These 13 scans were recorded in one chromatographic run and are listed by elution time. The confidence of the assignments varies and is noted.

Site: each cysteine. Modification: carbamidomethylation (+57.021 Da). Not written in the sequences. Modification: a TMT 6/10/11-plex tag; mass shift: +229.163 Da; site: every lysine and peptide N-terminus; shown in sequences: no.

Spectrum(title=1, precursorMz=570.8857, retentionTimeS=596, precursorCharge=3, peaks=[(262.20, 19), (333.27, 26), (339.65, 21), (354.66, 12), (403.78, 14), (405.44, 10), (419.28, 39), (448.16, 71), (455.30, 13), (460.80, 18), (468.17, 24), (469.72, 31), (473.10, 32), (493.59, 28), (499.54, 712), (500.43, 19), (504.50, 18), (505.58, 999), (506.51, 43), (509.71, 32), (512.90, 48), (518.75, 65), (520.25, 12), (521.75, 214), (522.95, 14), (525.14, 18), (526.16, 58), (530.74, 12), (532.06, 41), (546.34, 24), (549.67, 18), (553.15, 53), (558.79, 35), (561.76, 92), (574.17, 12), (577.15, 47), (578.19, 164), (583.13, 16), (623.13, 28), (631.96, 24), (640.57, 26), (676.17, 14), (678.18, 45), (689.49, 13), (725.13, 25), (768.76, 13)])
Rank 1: GPAS[Phospho]DS[Phospho]ETEDASR (90%)
Mods: phosphorylation on S4 and phosphorylation on S6
Chemical formula: C58[13C]4H102N17[15N]O34P2
Organism: Homo sapiens
Measured neutral mass: 1709.635 Da
Identified fragments:
| m/z | ion |
|---|---|
| 333.27 | y3 |
| 339.65 | y6^2 |
| 448.16 | y4 |
| 468.17 | b7-98^2 |
| 518.75 | b8-98^2 |
| 577.15 | y5 |
| 678.18 | y6 |

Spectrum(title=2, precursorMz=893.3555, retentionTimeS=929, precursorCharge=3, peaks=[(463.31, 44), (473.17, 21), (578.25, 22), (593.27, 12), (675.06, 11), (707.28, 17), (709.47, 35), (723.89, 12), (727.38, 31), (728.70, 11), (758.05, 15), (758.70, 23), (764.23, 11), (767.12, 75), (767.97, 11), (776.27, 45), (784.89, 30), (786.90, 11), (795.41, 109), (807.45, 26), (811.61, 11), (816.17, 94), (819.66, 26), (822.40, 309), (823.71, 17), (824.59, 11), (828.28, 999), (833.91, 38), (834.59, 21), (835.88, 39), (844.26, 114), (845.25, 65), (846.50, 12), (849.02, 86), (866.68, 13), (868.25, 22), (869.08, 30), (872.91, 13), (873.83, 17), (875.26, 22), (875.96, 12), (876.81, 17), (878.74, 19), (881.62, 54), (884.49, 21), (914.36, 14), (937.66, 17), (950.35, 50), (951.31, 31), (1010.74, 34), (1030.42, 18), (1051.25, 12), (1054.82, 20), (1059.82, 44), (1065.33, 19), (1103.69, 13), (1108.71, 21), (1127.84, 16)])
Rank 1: QNGSNDS[Phospho]DRYS[Phospho]DNEEDSK (85%); QNGS[Phospho]NDSDRYS[Phospho]DNEEDSK (10%)
Mods: phosphorylation on S7 and phosphorylation on S11
Chemical formula: C94[13C]8H160N28[15N]2O50P2
Organism: Homo sapiens
Measured neutral mass: 2677.045 Da
Identified fragments (first sequence):
| m/z | ion |
|---|---|
| 463.31 | y2 |
| 578.25 | y3 |
| 727.38 | y10-98^2 |
| 776.27 | y10^2 |
| 784.89 | y11-98^2 |
| 807.45 | b11^2 |
| 816.17 | b12-98^2 |
| 828.28 | b6-17 |
| 833.91 | y11^2 |
| 868.25 | y12-98^2 |
| 950.35 | y6 |
| 951.31 | y6 iso1 |
| 1054.82 | y16-98^2 |

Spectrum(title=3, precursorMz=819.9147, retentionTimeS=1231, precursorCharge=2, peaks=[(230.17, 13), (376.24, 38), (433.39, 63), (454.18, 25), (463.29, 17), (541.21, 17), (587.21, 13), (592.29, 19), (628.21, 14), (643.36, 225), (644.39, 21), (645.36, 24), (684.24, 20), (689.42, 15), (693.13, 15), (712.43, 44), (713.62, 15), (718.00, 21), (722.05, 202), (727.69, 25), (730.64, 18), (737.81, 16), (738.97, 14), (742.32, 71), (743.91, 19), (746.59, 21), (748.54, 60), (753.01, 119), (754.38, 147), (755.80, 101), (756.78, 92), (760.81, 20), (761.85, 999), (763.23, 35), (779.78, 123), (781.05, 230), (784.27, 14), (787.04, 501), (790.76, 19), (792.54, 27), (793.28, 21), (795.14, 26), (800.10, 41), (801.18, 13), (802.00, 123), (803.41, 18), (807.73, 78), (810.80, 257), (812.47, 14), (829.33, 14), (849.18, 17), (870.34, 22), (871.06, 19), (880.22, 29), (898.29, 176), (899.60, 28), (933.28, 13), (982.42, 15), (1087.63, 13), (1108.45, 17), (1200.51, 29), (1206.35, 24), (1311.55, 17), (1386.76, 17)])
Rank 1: SHSSNSS[Phospho]PIGK (98%)
Mods: phosphorylation on S7
Chemical formula: C60[13C]8H114N17[15N]2O25P
Organism: Homo sapiens
Measured neutral mass: 1637.815 Da
Identified fragments:
| m/z | ion |
|---|---|
| 376.24 | y1 |
| 433.39 | y2 |
| 454.18 | b2 |
| 643.36 | y4 |
| 644.39 | y4 iso1 |
| 712.43 | y5-98 |
| 713.62 | y5-98 iso1 |
| 742.32 | b5 |
| 793.28 | y5-17 |
| 810.80 | precursor-18^2 |
| 829.33 | b6 |
| 898.29 | b7-98 |
| 1087.63 | y9-98 |
| 1108.45 | b9-98 |
| 1206.35 | b9 |

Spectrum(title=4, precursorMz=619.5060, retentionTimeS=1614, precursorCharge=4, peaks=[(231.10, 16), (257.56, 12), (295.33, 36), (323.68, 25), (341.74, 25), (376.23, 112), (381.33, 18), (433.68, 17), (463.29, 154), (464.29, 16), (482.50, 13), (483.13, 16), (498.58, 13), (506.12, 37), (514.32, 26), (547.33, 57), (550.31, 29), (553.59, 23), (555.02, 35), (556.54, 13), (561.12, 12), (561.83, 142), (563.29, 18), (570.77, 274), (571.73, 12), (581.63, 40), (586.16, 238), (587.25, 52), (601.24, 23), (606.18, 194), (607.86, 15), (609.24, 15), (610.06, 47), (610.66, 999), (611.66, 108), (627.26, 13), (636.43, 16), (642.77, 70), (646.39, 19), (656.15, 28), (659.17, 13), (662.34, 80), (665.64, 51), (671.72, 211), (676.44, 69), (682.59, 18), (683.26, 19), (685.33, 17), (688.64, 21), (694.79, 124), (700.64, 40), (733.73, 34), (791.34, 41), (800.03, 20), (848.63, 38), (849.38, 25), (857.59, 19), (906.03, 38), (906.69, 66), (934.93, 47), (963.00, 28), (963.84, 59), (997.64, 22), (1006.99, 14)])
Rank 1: HSLDS[Phospho]DEEEDDDDGGSSK (90%); HS[Phospho]LDSDEEEDDDDGGSSK (10%)
Mods: phosphorylation on S5
Chemical formula: C89[13C]8H150N23[15N]2O48P
Organism: Homo sapiens
Measured neutral mass: 2473.995 Da
Identified fragments (first sequence):
| m/z | ion |
|---|---|
| 341.74 | b4^2 |
| 376.23 | y1 |
| 463.29 | y2 |
| 464.29 | y2 iso1 |
| 547.33 | b7^2 |
| 550.31 | y3 |
| 676.44 | b9^2 |
| 733.73 | b10^2 |
| 791.34 | b11^2 |
| 849.38 | b5 |
| 906.03 | y15-98^2 |
| 934.93 | b14^2 |

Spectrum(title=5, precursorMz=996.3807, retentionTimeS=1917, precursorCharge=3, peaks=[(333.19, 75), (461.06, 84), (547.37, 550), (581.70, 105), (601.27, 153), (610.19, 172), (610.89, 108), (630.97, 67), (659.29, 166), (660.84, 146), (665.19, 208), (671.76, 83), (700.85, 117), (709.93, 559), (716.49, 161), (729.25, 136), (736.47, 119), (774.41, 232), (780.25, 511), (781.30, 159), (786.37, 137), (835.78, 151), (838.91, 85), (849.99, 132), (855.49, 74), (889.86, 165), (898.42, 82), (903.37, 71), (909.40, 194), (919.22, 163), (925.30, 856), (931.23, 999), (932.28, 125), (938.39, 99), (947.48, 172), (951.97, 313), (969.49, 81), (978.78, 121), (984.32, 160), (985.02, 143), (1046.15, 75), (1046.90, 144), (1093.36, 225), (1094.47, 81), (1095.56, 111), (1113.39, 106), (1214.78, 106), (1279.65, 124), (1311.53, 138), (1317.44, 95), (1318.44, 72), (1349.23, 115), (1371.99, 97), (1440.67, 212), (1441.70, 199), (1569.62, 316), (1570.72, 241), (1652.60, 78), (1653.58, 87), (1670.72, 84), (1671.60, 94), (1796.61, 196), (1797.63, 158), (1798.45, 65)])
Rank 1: LQEEGGGS[Phospho]DEEETGS[Phospho]PSEDGM[Oxidation]QSAR (99%)
Mods: phosphorylation on S8, phosphorylation on S15 and oxidation on M21
Chemical formula: C107[13C]4H178N31[15N]O58P2S
Organism: Homo sapiens
Measured neutral mass: 2986.120 Da
Identified fragments:
| m/z | ion |
|---|---|
| 333.19 | y3 |
| 461.06 | y4 |
| 547.37 | y10^2 |
| 581.70 | y11-98^2 |
| 610.19 | y12-98^2 |
| 630.97 | y11^2 |
| 659.29 | y12^2 |
| 660.84 | y13-98^2 |
| 665.19 | y6 |
| 700.85 | y13-18^2 |
| 709.93 | y13^2 |
| 729.25 | b4 |
| 736.47 | b12-98^2 |
| 774.41 | y14^2 |
| 780.25 | y7 |
| 781.30 | y7 iso1 |
| 786.37 | b5 |
| 835.78 | b13^2 |
| 838.91 | y15^2 |
| 855.49 | b14-18^2 |
| 903.37 | y16^2 |
| 909.40 | y8 |
| 947.48 | b16-98^2 |
| 951.97 | y17-18^2 |
| 969.49 | b8-98 |
| 1093.36 | y10 |
| 1094.47 | y10 iso1 |
| 1095.56 | b18-18^2 |
| 1113.39 | b19-98^2 |
| 1311.53 | b10 |
| 1317.44 | y12 |
| 1318.44 | y12 iso1 |
| 1371.99 | b23^2 |
| 1440.67 | b11 |
| 1441.70 | b11 iso1 |
| 1569.62 | b12 |
| 1570.72 | b12 iso1 |
| 1652.60 | b13-18 |
| 1670.72 | b13 |
| 1671.60 | b13 iso1 |
| 1796.61 | b15-98 |
| 1797.63 | b15-98 iso1 |

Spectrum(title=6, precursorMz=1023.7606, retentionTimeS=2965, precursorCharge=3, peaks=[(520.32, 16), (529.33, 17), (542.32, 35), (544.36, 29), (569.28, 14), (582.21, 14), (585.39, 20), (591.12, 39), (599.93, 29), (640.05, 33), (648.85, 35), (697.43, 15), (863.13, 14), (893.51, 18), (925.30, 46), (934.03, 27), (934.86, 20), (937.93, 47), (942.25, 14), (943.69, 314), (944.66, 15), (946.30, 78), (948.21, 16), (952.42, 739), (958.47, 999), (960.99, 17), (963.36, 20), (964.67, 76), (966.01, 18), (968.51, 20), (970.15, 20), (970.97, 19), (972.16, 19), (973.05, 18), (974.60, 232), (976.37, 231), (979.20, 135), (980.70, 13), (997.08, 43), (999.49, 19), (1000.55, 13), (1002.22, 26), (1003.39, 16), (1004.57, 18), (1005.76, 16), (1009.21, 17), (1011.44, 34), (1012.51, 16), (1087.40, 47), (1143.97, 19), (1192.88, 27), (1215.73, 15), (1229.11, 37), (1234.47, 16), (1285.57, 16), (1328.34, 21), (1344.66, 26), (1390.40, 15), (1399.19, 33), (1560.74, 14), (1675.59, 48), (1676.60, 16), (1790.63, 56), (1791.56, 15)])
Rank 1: SPDEATAADQESEDDLS[Phospho]ASRT[Phospho]SLER (35%); SPDEATAADQESEDDLS[Phospho]ASRTS[Phospho]LER (25%); SPDEATAADQESEDDLS[Phospho]AS[Phospho]RTSLER (10%); SPDEATAADQESEDDLSAS[Phospho]RT[Phospho]SLER (10%)
Measured neutral mass: 3068.260 Da
Identified fragments (first sequence):
| m/z | ion |
|---|---|
| 544.36 | b9^2 |
| 591.12 | y10-98^2 |
| 648.85 | y11-98^2 |
| 943.69 | b16-18^2 |
| 952.42 | b16^2 |
| 1087.40 | b9 |
| 1192.88 | b20^2 |
| 1344.66 | b11 |
| 1399.19 | b24-98^2 |
| 1675.59 | b14 |
| 1676.60 | b14 iso1 |
| 1790.63 | b15 |
| 1791.56 | b15 iso1 |

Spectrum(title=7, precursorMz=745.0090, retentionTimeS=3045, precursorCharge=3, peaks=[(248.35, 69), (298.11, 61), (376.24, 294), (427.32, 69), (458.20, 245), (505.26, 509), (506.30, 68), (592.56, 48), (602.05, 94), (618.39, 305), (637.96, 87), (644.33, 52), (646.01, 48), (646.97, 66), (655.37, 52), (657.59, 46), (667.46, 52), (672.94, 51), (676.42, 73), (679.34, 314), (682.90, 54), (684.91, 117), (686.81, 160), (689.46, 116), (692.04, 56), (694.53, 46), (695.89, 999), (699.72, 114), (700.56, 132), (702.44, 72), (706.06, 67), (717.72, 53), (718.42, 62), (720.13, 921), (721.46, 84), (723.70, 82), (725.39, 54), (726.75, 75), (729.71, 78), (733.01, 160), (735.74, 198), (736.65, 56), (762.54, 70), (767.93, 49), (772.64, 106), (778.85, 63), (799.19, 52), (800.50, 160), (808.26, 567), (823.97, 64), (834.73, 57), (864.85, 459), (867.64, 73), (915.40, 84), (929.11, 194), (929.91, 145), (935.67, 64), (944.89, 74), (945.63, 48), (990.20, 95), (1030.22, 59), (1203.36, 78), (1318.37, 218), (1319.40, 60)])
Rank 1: TASSSDS[Phospho]EEDPEALEK (45%); TASS[Phospho]SDSEEDPEALEK (15%); TASSS[Phospho]DSEEDPEALEK (15%); TAS[Phospho]SSDSEEDPEALEK (15%)
Organism: Homo sapiens
Measured neutral mass: 2232.005 Da
Identified fragments (first sequence):
| m/z | ion |
|---|---|
| 376.24 | y1 |
| 458.20 | y6^2 |
| 505.26 | y2 |
| 506.30 | y2 iso1 |
| 602.05 | b9^2 |
| 618.39 | y3 |
| 679.34 | y10-98^2 |
| 689.46 | y4 |
| 699.72 | b11-18^2 or b11-17^2 |
| 723.70 | b12-98^2 |
| 772.64 | b12^2 |
| 800.50 | y5-18 |
| 808.26 | b13^2 |
| 823.97 | y13-98^2 |
| 864.85 | b14^2 |
| 915.40 | y6 |
| 929.11 | b15^2 |
| 1203.36 | b9 |
| 1318.37 | b10 |
| 1319.40 | b10 iso1 |

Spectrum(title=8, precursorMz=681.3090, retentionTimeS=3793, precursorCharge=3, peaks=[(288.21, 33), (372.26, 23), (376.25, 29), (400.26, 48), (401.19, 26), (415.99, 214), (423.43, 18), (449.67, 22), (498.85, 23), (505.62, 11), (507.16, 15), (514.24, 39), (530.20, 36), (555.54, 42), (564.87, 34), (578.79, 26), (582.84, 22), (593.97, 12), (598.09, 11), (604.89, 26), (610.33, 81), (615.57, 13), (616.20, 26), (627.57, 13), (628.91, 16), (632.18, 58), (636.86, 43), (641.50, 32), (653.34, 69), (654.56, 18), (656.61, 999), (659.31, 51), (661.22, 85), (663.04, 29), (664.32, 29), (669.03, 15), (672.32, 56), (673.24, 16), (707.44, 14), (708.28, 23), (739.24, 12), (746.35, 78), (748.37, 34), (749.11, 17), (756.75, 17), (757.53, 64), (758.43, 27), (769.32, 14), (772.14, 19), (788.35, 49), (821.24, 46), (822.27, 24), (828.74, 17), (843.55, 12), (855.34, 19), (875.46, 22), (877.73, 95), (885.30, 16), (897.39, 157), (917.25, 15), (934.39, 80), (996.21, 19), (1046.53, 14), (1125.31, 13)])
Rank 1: EVNS[Phospho]QEEEEEELLR (90%)
Mods: phosphorylation on S4
Chemical formula: C78[13C]4H134N20[15N]O37P
Organism: Homo sapiens
Measured neutral mass: 2040.905 Da
Identified fragments:
| m/z | ion |
|---|---|
| 288.21 | y2 |
| 514.24 | b7-98^2 |
| 530.20 | y4 |
| 578.79 | b8-98^2 |
| 659.31 | y5 |
| 788.35 | y6 |
| 821.24 | b11^2 |
| 877.73 | b12^2 |
| 934.39 | b13^2 |

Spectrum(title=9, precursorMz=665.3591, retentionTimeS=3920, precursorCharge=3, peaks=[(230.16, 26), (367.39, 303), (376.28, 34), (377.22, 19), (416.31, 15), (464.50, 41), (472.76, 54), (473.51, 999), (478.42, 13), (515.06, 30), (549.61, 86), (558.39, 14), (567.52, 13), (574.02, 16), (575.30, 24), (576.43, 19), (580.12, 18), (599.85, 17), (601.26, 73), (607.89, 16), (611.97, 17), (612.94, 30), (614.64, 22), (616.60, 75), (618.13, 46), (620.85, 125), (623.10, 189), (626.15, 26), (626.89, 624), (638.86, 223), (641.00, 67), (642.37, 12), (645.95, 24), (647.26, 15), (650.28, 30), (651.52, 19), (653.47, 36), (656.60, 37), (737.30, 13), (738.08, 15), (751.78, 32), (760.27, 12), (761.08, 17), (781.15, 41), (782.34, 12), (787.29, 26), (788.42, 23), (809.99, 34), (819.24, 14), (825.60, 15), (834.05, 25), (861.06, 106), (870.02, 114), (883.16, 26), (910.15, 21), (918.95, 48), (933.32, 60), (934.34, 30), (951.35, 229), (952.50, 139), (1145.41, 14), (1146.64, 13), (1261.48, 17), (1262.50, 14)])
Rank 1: FTATMST[Phospho]PDKK (80%); FTATMS[Phospho]TPDKK (15%)
Organism: Homo sapiens
Measured neutral mass: 1993.055 Da
Identified fragments (first sequence):
| m/z | ion |
|---|---|
| 367.39 | y2^2 |
| 376.28 | y1 |
| 473.51 | y4^2 |
| 515.06 | y5-98^2 |
| 549.61 | b3 |
| 650.28 | b4 |
| 951.35 | b7-98 |
| 952.50 | b7-98 iso1 |

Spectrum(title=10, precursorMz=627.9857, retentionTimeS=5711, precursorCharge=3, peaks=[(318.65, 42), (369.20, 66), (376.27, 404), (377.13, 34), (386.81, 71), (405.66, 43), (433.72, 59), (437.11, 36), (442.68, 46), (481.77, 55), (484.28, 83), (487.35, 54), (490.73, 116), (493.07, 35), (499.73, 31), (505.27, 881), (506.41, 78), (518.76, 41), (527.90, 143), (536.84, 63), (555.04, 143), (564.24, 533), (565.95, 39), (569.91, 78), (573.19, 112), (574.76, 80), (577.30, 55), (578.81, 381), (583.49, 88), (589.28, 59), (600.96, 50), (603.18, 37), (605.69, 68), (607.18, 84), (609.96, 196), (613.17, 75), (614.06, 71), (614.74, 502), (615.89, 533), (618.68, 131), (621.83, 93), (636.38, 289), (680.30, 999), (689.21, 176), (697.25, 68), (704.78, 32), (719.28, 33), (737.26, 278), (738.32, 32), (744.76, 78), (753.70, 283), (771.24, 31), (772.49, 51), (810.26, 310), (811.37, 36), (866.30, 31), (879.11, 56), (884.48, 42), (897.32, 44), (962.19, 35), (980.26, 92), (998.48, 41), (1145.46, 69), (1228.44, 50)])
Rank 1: SNS[Phospho]LVSTFTMEK (85%); S[Phospho]NSLVSTFTMEK (10%)
Mods: phosphorylation on S3
Chemical formula: C73[13C]8H135N16[15N]2O28PS
Organism: Homo sapiens
Measured neutral mass: 1880.935 Da
Identified fragments (first sequence):
| m/z | ion |
|---|---|
| 318.65 | y3^2 |
| 369.20 | y4^2 |
| 376.27 | y1 |
| 377.13 | y1 iso1 |
| 484.28 | y6-18^2 |
| 487.35 | y2-18 |
| 490.73 | b7-18^2 |
| 499.73 | b7^2 |
| 505.27 | y2 |
| 506.41 | y2 iso1 |
| 527.90 | y7-18^2 |
| 536.84 | y7^2 |
| 564.24 | b8-18^2 |
| 573.19 | b8^2 |
| 574.76 | b9-98^2 |
| 613.17 | b4-98 |
| 614.74 | b9-18^2 |
| 636.38 | y3 |
| 680.30 | b10-18^2 |
| 689.21 | b10^2 |
| 704.78 | b11-98^2 |
| 719.28 | y4-18 |
| 737.26 | y4 |
| 738.32 | y4 iso1 |
| 753.70 | b11^2 |
| 810.26 | b5 |
| 811.37 | b5 iso1 |
| 884.48 | y5 |
| 897.32 | b6 |
| 998.48 | b7 |
| 1145.46 | b8 |

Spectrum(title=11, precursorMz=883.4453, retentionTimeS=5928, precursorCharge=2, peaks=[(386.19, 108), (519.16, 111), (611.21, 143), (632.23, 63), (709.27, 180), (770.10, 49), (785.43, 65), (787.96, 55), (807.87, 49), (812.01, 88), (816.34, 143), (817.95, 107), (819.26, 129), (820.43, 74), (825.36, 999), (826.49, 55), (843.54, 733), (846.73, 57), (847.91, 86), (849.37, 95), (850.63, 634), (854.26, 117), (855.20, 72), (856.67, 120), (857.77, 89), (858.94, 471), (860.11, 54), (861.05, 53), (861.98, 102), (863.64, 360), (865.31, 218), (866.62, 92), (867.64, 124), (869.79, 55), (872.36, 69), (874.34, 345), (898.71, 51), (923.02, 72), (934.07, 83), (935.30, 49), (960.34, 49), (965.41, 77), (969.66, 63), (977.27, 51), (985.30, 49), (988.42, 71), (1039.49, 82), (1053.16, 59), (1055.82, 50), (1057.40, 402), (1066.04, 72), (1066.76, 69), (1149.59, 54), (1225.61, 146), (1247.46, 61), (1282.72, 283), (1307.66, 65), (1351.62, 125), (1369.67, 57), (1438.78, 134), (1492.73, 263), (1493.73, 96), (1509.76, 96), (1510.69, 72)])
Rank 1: S[Phospho]SGPAPQSLLSAWR (60%); SS[Phospho]GPAPQSLLSAWR (40%)
Organism: Homo sapiens
Measured neutral mass: 1764.876 Da
Identified fragments (first sequence):
| m/z | ion |
|---|---|
| 386.19 | b2-98 |
| 519.16 | y4 |
| 611.21 | b5-98 |
| 632.23 | y5 |
| 709.27 | b5 |
| 874.34 | precursor-18^2 |
| 960.34 | y8 |
| 1039.49 | y9-18 |
| 1057.40 | y9 |
| 1149.59 | b10-98 |
| 1225.61 | y11 |
| 1247.46 | b10 |
| 1282.72 | y12 |
| 1307.66 | b12-98 |
| 1351.62 | y13-18 |
| 1369.67 | y13 |

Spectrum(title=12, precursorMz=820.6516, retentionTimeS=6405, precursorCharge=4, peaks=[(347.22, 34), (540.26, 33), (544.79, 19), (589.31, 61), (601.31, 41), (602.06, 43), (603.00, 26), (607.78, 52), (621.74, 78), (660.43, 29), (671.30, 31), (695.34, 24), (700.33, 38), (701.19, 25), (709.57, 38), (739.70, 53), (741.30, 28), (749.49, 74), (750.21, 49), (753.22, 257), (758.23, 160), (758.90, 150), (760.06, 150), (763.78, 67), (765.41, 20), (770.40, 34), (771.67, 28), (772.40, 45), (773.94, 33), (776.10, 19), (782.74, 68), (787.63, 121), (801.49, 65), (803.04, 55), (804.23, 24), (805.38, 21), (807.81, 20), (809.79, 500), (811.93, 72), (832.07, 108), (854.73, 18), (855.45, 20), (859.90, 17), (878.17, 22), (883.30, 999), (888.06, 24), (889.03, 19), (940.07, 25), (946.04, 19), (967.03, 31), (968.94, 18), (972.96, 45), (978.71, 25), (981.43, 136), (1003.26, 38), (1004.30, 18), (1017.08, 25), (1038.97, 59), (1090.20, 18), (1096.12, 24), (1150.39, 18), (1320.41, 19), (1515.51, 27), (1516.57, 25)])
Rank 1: KAELMGISTDIFPVDNSDTSS[Phospho]SVDGR (50%); KAELMGISTDIFPVDNSDTSSS[Phospho]VDGR (35%); KAELMGISTDIFPVDNSDT[Phospho]SSSVDGR (5%); KAELMGISTDIFPVDNSDTS[Phospho]SSVDGR (5%)
Organism: Homo sapiens
Measured neutral mass: 3278.577 Da
Identified fragments (first sequence):
| m/z | ion |
|---|---|
| 347.22 | y3 |
| 660.43 | y12^2 |
| 700.33 | y6 |
| 753.22 | b10^2 |
| 758.23 | y14^2 |
| 787.63 | b3 |
| 809.79 | b11^2 |
| 832.07 | y15^2 |
| 883.30 | b12^2 |
| 981.43 | b14^2 |
| 1003.26 | y9 |
| 1004.30 | y9 iso1 |
| 1515.51 | y14 |
| 1516.57 | y14 iso1 |

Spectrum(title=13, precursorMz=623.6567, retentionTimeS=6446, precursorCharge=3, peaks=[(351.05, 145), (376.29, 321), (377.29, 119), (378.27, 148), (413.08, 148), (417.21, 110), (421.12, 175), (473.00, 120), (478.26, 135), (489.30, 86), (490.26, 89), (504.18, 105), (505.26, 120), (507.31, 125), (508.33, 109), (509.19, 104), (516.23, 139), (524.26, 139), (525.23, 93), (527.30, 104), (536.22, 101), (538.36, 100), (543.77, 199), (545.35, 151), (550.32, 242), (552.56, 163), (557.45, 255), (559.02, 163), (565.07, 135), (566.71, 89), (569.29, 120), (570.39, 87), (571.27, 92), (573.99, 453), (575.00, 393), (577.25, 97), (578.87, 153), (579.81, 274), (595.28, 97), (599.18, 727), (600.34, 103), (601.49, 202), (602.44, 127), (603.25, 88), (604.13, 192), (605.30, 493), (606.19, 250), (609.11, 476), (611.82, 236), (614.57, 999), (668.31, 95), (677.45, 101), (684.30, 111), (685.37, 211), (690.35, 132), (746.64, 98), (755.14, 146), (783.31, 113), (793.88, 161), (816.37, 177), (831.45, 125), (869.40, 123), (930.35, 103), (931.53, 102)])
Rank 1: LTIQMMS[Phospho]PLQIER (85%)
Mods: phosphorylation on S7
Chemical formula: C75[13C]4H139N19[15N]O25PS2
Organism: Homo sapiens
Measured neutral mass: 1867.948 Da
Identified fragments:
| m/z | ion |
|---|---|
| 378.27 | y6^2 |
| 417.21 | y3 |
| 527.30 | y8^2 or y4-18 |
| 545.35 | y4 |
| 557.45 | b3 or b8-98^2 |
| 685.37 | b4 |
| 816.37 | b5 |

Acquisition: Sampled organism(s): Homo sapiens. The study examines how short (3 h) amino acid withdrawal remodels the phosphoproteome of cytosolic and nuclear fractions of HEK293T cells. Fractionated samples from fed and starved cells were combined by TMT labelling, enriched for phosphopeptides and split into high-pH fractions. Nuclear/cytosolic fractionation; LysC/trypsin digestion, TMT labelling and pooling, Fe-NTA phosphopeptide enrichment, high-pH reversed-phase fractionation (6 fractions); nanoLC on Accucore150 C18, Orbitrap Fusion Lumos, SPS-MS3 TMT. Digestion was done with trypsin. Instrument: Orbitrap Fusion Lumos (fragmentation by CID). The fragment scans are low resolution (about ±0.5 m/z).